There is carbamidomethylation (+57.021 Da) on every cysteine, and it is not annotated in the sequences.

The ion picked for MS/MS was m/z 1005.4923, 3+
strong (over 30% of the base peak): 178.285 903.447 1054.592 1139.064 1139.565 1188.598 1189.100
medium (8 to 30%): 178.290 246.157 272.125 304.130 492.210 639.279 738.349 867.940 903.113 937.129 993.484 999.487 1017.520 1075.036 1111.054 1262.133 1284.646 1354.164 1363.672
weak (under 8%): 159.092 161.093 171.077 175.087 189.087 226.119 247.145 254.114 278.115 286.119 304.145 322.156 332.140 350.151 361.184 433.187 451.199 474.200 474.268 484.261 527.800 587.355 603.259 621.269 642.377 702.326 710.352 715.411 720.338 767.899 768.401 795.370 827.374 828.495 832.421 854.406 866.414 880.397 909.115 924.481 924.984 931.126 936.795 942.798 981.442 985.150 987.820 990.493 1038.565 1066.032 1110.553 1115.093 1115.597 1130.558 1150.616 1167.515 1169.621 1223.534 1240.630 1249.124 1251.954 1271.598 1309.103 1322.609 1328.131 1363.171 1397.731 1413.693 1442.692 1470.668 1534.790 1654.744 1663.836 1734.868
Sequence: STTW(ox)FVGADWLAEHIDDPEIQIIDAR, probability 0.90
Formula: C136H200N34O44
Explained intensity: 70%
Backbone bonds with an ion: 22 of 25
Species: Escherichia coli
Neutral mass: 3013.455 Da
What each peak is: y20(2+) M+1 at 1139.565, y20(2+) at 1139.064, y21(2+) M+1 at 1189.100, y9 at 1054.592, y21(2+) at 1188.598, y22(2+) at 1262.133, y2 at 246.157, y23(2+) M+1 at 1363.672, b3-H2O at 272.125, y11 at 1284.646, y19(2+) M+1 at 1111.054, b6 at 738.349, b5 at 639.279, y23-H2O(2+) at 1354.164, y18(2+) at 1075.036, internal TW(ox) at 304.130, y15(2+) at 867.940, y17(2+) at 1017.520, precursor-H2O(3+) at 999.487, b4 at 492.210, y10 at 1169.621, y19(2+) at 1110.553, y12 at 1397.731, b4-H2O at 474.200, b6-H2O at 720.338, y6 at 715.411, y24(3+) at 942.798, y13 at 1534.790, y23(2+) at 1363.171, internal TW(ox)-H2O at 286.119, b5-H2O at 621.269, y15 at 1734.868, b9 at 981.442, b2 at 189.087, internal TW(ox)F at 451.199, y7 at 828.495, y4 at 474.268, y14 at 1663.836, y24(2+) at 1413.693, y16(2+) M+1 at 924.984, y3 at 361.184, Imm-W at 159.092, y13(2+) at 767.899, y20-NH3(2+) at 1130.558, a2 at 161.093, y9(2+) at 527.800, y16(2+) at 924.481, y23(3+) at 909.115, b8 at 866.414, a6 at 710.352, b2-H2O at 171.077, y14(2+) at 832.421, b10 at 1167.515, b7 at 795.370, internal W(ox)F at 350.151, y18-H2O(2+) at 1066.032, internal TW(ox)F-H2O at 433.187, internal FV at 247.145, internal W(ox)F-CO at 322.156, y5 at 587.355

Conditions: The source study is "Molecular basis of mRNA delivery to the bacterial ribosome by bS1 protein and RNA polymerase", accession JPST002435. Sample species: Escherichia coli. Conditions of this sample: fraction: peptide SEC fraction 7. Digestion was done with trypsin. Spectra were recorded on Orbitrap Fusion Lumos using HCD fragmentation.